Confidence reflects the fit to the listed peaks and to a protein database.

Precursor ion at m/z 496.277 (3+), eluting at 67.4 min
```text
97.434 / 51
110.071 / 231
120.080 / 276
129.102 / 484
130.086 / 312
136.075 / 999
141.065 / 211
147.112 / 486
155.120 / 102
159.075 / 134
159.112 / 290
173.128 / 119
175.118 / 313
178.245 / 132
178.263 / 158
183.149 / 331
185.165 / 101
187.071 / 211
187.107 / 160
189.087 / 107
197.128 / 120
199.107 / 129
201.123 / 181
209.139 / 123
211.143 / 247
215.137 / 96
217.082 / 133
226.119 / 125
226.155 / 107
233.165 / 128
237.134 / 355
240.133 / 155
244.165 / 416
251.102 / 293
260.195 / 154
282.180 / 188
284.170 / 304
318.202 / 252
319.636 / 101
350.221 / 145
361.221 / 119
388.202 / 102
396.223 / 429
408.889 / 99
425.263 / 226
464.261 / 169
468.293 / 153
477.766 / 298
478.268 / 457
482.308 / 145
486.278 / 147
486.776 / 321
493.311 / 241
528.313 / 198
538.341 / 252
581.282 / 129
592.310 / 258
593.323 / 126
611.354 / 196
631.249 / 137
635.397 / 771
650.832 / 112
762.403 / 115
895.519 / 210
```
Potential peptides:
* SVNKYPYPLIHR (prob. 99%)
Cleavages seen: 6 of 11 | Order not fixed by the main ion series: S1-V2, N3-Y5, P6-Y7, I10-H11
What each peak is:
Imm-H 110.071
Imm-Y 136.075
a2 159.112
y1 175.118
b2 187.107
y5^2 318.202
y3 425.263
y4 538.341
b5 592.310
y5 635.397
y7 895.519

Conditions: Yeast (Saccharomyces cerevisiae) strains expressing HA-tagged Tom40 or a Tom40-18 variant were compared with a pdr5-deletion strain carrying the empty p426-ADH vector, four replicates each. The design likely probes proteins associated with the mitochondrial outer membrane translocase Tom40. Conditions of this sample: organism: Saccharomyces cerevisiae. Cleaved with trypsin. Fragmented using HCD.